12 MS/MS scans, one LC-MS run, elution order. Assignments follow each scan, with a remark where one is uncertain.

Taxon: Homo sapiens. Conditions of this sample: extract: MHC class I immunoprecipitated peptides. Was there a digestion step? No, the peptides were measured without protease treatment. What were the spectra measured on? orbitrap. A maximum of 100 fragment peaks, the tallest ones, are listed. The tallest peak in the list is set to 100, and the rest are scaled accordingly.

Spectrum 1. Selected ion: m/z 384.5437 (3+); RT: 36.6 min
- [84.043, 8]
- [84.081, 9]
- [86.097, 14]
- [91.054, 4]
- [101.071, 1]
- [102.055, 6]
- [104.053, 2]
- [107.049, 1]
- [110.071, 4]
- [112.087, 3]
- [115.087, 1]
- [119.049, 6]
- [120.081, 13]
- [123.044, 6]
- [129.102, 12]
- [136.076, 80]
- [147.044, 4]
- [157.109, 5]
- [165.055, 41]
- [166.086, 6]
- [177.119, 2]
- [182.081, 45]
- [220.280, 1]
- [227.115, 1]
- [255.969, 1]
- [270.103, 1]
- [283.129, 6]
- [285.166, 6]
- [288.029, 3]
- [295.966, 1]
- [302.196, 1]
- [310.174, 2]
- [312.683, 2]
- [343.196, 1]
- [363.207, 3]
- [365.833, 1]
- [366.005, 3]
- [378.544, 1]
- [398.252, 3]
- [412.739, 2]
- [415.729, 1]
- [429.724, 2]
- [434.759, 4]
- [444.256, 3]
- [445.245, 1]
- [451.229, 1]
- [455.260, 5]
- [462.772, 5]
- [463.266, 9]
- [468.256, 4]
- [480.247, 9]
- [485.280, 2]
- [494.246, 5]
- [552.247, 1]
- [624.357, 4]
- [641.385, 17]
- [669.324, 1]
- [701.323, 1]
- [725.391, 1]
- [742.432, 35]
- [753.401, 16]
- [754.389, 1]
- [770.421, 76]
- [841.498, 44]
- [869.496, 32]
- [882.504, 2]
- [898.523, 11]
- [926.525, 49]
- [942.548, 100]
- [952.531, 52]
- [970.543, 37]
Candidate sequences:
  RQISREVTY | 99%
Formula: C49H82N16O16
Share of listed intensity explained: 69%
Explained peaks:
ion	m/z
y1 +Y	182.081
y2 +T	283.129
b2 +RQ	285.166
b3 +I	398.252
b4 +S	485.280
b5 +R	641.385
b6 +E	770.421
b7 +V	869.496
b8 +T	970.543
b4-NH3	468.256
b5-NH3	624.357
b5-NH3++	312.683
b6-NH3	753.401
b8-H2O	952.531
a6	742.432
a7	841.498
a8	942.548
prec-H2O+++	378.544
imm L/I	86.097
imm Q	101.071
imm E	102.055
imm R-NH3	112.087
imm Y	136.076

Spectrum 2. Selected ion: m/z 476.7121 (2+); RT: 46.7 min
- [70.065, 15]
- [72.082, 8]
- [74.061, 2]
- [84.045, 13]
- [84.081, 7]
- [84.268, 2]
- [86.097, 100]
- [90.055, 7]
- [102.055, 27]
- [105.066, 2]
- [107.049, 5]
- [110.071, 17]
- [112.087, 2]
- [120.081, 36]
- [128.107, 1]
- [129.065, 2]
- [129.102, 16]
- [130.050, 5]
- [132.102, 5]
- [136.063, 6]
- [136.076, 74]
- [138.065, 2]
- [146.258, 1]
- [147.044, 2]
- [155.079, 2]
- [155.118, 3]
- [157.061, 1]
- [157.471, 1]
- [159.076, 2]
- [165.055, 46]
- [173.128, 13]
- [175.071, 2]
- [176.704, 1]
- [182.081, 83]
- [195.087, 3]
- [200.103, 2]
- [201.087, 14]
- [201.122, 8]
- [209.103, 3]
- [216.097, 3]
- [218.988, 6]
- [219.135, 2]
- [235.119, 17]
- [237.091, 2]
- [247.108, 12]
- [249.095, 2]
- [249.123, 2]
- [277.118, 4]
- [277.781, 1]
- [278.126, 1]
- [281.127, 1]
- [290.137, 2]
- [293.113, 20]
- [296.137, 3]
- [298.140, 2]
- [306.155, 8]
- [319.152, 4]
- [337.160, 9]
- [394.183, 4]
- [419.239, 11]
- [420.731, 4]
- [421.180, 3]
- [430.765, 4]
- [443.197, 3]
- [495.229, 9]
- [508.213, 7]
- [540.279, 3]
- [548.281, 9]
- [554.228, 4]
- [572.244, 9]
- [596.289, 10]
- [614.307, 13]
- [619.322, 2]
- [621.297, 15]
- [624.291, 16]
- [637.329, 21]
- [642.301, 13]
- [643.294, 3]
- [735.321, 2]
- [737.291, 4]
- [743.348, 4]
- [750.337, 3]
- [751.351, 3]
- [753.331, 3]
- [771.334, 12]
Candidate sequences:
  AQHGTFEY | 85%
Formula: C43H57N11O14
Share of listed intensity explained: 44%
Explained peaks:
ion	m/z
y1 +Y	182.081
y6	753.331
b2 +AQ	200.103
b3 +H	337.160
b4 +G	394.183
b5 +T	495.229
b6 +F	642.301
b7 +E	771.334
y2-H2O	293.113
y6-H2O	735.321
b3-H2O	319.152
b6-H2O	624.291
a6	614.307
a7	743.348
int HGT-H2O	278.126
int HGT	296.137
imm T	74.061
imm E-H2O	84.045
imm E	102.055
imm H	110.071
imm F	120.081
imm Y	136.076

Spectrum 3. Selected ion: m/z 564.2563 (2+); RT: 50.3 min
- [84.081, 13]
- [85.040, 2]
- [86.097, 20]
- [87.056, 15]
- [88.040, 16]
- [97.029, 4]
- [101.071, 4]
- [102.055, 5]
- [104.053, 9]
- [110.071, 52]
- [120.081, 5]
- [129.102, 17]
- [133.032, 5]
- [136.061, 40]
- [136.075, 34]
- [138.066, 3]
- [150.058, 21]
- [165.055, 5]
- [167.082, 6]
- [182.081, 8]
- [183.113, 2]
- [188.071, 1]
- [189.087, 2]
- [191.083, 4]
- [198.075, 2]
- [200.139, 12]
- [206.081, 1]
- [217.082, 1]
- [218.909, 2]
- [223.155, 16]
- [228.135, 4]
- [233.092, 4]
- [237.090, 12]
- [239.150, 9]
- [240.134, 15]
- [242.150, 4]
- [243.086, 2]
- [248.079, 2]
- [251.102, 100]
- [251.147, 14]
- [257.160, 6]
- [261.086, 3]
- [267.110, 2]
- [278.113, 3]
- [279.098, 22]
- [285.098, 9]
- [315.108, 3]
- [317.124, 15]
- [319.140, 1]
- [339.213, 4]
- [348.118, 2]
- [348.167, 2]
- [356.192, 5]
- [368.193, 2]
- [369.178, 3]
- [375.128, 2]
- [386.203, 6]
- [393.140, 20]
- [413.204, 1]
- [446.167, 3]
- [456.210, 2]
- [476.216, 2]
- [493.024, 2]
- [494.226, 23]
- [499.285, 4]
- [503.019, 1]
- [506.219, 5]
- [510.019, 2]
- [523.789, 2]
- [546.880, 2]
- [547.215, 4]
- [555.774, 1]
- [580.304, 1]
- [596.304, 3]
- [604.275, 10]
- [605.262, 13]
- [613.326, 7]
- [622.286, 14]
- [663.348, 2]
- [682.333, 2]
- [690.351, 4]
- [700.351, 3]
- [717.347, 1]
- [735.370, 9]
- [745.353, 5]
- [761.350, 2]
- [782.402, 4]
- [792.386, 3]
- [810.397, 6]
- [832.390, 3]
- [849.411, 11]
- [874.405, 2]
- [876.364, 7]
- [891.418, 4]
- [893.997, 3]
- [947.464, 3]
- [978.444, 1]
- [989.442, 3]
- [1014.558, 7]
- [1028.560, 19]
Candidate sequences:
  KQDYKEGEM | 60%
Explained peaks:
ion	m/z
y1 +M	150.058
y2 +E	279.098
b2 +KQ	257.160
b5 +DYK	663.348
b6 +E	792.386
b7 +G	849.411
b8 +E	978.444
y2-H2O	261.086
b2-H2O	239.150
b2-NH3	240.134
b7-NH3	832.390
imm K-NH3	84.081
imm D	88.040
imm Q	101.071
imm E	102.055
imm M	104.053
imm Y	136.075

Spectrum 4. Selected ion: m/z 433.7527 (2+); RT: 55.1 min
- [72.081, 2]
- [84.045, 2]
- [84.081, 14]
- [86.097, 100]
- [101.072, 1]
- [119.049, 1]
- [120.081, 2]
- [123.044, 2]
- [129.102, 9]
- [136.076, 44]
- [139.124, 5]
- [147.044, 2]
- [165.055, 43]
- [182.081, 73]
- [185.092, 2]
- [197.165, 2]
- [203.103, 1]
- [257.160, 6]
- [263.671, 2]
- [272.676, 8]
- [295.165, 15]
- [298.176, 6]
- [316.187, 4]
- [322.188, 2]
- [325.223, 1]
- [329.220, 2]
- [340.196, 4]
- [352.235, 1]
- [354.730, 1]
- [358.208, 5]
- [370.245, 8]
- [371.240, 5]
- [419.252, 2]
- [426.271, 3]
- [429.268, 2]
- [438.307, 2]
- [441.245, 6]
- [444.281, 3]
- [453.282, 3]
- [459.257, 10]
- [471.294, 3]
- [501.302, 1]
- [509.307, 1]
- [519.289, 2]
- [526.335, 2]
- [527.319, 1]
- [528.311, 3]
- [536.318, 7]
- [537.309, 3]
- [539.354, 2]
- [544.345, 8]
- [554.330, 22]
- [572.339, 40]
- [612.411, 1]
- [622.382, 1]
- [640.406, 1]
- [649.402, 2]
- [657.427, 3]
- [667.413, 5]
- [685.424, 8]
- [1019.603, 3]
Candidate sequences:
  AGKTTILY | 75%
  AGKTTLLY | 15%
Explained peaks, assuming the first:
ion	m/z
y1 +Y	182.081
y2 +L	295.165
b3 +AGK	257.160
b4 +T	358.208
b5 +T	459.257
b6 +I	572.339
b7 +L	685.424
b4-H2O	340.196
b5-H2O	441.245
b6-H2O	554.330
b7-H2O	667.413
a2	101.072
a6	544.345
a7	657.427
int TT-H2O	185.092
int TT	203.103
int TTI-H2O	298.176
int TTI	316.187
int TTIL	429.268
int KTTI	444.281
imm K-NH3	84.081
imm L/I	86.097
imm Y	136.076

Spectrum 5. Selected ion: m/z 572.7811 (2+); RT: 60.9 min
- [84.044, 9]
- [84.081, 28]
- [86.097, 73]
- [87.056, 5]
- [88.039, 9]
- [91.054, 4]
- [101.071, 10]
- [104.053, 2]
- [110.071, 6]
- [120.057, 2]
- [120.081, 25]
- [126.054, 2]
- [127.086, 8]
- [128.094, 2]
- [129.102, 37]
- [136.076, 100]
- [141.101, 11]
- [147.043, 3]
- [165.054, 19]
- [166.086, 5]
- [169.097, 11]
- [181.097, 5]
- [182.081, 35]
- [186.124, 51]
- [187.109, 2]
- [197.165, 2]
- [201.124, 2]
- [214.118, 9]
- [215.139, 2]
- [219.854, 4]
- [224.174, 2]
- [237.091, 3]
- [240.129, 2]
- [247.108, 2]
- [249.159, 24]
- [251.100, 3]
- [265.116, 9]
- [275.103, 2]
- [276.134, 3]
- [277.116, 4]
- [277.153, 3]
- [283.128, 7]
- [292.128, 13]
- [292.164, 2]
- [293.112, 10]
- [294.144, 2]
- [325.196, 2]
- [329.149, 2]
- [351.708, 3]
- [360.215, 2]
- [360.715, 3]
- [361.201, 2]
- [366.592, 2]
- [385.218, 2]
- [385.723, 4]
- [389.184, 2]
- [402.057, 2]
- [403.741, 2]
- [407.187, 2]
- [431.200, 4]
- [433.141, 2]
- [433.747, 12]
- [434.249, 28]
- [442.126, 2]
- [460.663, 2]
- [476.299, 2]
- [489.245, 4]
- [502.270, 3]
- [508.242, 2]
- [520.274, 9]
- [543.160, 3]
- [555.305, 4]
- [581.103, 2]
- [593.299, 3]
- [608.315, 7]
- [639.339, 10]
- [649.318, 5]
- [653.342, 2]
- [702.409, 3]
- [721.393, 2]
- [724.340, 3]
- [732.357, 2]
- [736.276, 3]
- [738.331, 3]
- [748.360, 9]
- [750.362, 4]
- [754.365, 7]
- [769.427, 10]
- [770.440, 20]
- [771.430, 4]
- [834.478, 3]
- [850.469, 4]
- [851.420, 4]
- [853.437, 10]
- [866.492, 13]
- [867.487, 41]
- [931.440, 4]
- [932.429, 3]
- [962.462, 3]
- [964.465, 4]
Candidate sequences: none found

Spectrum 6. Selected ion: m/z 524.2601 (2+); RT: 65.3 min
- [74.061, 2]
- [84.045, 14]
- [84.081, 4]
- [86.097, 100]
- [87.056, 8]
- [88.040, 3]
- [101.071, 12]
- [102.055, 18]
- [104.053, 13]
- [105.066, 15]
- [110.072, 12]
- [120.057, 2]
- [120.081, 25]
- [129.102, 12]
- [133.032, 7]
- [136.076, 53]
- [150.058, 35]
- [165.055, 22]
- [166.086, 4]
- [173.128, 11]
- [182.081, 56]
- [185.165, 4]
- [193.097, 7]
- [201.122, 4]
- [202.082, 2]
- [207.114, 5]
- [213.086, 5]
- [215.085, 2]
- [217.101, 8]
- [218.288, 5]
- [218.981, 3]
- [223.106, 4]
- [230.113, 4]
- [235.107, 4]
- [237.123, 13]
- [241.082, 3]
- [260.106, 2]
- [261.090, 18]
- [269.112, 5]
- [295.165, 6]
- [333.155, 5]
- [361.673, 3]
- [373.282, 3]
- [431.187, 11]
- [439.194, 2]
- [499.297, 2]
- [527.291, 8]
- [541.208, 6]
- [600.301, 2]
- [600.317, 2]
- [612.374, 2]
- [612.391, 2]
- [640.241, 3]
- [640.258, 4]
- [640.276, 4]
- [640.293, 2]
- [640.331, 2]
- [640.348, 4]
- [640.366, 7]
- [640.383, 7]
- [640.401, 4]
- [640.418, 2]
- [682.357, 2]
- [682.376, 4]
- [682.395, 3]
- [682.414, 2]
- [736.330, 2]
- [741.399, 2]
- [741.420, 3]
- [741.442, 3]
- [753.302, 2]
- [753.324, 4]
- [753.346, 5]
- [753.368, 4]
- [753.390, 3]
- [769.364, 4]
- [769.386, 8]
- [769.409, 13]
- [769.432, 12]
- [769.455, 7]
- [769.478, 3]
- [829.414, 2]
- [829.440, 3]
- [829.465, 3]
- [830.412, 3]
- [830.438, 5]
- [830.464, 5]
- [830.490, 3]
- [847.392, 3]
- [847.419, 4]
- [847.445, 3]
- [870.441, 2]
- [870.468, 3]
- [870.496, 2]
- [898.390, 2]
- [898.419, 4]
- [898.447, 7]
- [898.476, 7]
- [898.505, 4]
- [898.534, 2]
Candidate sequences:
  SPRSVLEEM | 35%
Explained peaks:
ion	m/z
y1 +M	150.058
b5	527.291
b6 +L	640.383
b7 +E	769.409
b8 +E	898.476
y2-H2O	261.090
a5	499.297
a7	741.420
a8	870.468
imm E-H2O	84.045
imm L/I	86.097
imm E	102.055
imm M	104.053

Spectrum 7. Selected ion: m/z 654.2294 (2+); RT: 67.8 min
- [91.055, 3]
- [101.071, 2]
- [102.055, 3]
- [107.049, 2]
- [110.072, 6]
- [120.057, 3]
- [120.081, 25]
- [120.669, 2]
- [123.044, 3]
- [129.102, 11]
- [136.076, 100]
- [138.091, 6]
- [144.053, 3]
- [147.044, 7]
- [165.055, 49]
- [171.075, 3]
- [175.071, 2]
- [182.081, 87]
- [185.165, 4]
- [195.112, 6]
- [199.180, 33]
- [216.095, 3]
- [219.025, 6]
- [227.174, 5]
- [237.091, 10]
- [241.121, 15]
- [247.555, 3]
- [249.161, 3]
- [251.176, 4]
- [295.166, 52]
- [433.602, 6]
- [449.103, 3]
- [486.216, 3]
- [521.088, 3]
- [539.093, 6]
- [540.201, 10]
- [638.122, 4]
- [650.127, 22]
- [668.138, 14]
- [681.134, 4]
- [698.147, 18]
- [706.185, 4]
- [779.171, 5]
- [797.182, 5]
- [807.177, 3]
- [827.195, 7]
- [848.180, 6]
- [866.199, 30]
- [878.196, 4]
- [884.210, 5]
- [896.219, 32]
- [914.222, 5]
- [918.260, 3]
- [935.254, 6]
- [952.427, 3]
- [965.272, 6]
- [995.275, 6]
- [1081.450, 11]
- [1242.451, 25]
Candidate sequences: unassigned

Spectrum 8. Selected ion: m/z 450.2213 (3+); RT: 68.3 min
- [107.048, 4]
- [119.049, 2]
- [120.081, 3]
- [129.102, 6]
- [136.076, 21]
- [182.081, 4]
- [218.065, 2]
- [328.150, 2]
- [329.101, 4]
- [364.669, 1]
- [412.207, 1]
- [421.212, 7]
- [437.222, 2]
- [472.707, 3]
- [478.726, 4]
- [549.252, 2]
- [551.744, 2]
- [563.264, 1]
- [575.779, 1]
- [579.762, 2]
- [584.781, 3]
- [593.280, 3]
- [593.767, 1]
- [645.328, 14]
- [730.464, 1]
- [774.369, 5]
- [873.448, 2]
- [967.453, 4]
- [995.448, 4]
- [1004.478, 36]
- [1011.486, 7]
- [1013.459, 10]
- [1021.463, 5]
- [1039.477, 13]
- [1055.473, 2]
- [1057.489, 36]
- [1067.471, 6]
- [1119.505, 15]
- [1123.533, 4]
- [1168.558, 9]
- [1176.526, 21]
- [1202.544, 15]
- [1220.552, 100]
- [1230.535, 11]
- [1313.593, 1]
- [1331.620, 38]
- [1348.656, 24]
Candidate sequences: unidentified

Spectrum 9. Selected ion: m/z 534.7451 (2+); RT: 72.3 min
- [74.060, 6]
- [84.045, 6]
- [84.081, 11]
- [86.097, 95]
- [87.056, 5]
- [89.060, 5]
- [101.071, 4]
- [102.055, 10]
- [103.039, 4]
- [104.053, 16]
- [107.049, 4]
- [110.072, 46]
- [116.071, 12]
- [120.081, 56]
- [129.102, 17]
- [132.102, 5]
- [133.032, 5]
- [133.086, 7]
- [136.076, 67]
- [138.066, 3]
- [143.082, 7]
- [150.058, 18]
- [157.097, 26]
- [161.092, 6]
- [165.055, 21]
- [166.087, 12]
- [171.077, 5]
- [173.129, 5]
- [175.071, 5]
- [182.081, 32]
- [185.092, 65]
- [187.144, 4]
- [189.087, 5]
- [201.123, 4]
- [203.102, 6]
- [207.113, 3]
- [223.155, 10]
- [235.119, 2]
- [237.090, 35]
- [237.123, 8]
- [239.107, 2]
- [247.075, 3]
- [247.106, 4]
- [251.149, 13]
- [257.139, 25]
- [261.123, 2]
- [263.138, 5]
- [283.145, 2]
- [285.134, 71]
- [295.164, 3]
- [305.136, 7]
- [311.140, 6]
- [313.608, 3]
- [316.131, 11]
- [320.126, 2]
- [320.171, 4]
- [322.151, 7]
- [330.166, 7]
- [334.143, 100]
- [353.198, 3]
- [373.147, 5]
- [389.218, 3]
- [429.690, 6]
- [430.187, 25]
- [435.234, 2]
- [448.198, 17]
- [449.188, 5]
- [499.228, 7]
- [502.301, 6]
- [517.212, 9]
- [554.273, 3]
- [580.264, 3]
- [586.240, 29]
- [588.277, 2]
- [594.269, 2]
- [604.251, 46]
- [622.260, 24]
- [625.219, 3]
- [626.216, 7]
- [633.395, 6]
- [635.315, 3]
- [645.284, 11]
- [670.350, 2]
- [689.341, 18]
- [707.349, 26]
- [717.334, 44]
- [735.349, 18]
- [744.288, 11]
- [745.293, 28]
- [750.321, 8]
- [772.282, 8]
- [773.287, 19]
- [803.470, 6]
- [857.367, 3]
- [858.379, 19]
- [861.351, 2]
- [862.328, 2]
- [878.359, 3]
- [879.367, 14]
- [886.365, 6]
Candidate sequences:
  HFYSSIPSM | 95%
Formula: C49H69N11O14S
Share of listed intensity explained: 61%
Explained peaks:
ion	m/z
y1 +M	150.058
y2 +S	237.090
y3 +P	334.143
b2 +HF	285.134
b3 +Y	448.198
b5 +SS	622.260
b6 +I	735.349
y3-H2O	316.131
b3-H2O	430.187
b5-H2O	604.251
b6-H2O	717.334
a2	257.139
a5	594.269
a6	707.349
int PS-CO	157.097
int SI-CO	173.129
int SS	175.071
int PS	185.092
int SI	201.123
int FY-CO	283.145
int FY	311.140
imm L/I	86.097
imm M	104.053
imm H	110.072
imm F	120.081
imm Y	136.076

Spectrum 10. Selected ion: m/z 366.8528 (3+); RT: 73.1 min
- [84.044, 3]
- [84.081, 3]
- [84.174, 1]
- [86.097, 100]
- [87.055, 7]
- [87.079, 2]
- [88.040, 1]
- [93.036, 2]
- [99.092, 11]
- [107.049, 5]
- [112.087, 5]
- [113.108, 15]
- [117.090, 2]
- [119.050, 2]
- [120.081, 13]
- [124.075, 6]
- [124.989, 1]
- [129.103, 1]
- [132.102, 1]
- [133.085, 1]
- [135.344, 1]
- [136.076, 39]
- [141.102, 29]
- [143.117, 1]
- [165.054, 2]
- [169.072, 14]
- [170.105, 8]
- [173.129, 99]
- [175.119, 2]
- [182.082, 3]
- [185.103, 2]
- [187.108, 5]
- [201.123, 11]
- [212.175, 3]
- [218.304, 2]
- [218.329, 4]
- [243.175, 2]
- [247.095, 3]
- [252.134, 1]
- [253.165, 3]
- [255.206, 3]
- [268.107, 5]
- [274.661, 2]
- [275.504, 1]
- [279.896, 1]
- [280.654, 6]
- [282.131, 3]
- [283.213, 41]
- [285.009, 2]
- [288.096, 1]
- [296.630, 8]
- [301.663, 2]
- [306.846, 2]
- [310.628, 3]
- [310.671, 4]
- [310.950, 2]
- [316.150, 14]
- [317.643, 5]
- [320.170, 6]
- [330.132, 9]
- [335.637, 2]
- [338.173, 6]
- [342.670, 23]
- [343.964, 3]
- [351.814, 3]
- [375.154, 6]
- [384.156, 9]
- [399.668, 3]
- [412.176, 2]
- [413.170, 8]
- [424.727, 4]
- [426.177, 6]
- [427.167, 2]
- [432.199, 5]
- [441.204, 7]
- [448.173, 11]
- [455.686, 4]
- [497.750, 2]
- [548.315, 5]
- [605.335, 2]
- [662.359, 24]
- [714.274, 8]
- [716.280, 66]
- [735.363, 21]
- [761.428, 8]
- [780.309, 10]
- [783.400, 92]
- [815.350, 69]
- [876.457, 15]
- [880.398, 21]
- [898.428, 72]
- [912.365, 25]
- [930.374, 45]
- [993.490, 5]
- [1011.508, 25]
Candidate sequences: no peptide assigned

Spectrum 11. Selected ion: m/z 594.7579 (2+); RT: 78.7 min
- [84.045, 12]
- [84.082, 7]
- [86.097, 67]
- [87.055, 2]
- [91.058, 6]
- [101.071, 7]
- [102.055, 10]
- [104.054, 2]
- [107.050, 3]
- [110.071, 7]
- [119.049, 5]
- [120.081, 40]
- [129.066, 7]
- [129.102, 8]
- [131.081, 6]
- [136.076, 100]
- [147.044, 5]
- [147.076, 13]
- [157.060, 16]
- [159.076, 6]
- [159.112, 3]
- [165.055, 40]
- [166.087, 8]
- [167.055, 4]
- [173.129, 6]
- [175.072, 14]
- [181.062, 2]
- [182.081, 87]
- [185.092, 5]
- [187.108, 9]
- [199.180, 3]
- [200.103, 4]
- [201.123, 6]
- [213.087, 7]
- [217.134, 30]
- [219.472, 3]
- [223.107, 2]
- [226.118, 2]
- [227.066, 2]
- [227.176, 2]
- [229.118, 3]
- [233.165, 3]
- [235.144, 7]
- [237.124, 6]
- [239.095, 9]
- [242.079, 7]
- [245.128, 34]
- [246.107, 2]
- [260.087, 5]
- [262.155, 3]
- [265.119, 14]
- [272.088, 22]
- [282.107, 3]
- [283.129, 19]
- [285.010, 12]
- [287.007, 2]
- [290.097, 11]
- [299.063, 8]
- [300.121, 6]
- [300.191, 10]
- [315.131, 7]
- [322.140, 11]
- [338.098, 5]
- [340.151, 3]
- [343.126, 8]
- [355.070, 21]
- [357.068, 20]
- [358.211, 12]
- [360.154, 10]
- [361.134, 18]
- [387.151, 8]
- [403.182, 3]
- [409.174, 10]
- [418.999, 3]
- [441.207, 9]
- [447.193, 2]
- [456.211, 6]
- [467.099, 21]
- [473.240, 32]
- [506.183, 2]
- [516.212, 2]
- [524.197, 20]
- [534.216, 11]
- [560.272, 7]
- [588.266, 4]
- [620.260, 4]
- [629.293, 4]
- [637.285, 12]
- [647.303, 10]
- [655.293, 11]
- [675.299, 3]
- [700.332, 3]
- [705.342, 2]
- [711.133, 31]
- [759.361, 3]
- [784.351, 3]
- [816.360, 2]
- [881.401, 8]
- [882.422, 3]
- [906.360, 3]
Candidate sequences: not identified

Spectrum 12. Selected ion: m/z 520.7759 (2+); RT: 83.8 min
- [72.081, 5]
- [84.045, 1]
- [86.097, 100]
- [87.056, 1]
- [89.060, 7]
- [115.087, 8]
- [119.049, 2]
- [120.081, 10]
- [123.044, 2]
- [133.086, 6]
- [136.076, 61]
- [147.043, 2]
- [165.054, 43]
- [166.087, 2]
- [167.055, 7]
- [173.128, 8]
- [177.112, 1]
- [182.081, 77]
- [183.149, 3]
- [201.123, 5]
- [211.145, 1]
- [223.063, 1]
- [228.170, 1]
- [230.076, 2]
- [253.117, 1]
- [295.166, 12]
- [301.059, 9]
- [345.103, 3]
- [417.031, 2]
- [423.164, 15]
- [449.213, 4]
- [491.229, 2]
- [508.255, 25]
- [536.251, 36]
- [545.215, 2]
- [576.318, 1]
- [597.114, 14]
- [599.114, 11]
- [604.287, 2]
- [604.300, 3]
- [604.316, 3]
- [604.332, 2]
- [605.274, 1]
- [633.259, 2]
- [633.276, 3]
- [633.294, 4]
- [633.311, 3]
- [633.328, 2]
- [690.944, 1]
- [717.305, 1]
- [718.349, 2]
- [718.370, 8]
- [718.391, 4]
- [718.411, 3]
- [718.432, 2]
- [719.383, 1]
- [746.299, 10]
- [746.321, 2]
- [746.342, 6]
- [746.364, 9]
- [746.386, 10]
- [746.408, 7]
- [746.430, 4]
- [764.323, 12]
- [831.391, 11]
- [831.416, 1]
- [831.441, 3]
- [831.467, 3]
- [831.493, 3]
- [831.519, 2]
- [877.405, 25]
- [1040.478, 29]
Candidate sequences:
  TAHEPPLLY | 30%
Explained peaks:
ion	m/z
y1 +Y	182.081
y2 +L	295.166
b5	536.251
b6 +P	633.294
b7 +L	746.386
a5	508.255
a7	718.391
int PL-CO	183.149
int PL	211.145
imm E-H2O	84.045
imm L/I	86.097
imm Y	136.076